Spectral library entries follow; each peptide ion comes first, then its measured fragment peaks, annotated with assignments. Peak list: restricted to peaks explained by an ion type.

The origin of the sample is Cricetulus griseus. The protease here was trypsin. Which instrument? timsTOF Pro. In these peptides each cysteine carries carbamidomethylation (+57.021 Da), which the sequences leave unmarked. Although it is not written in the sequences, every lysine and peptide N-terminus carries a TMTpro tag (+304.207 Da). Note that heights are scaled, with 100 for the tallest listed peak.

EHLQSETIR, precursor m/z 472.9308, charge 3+
110.073   100 = immonium H | 158.090   8 = y1-NH3 | 303.167   5 = y5^2 | 305.215   3 = cleaved tag | 367.198   1 = y6^2 | 389.254   2 = y3 | 406.264   11 = a1 | 434.262   22 = b1 | 543.321   4 = a2 | 571.314   7 = b2
588.302   3 = y5-NH3 | 605.322   7 = y5 | 716.366   2 = y6-NH3 | 733.382   3 = y6 | 846.471   3 = y7
P(correct): 0.95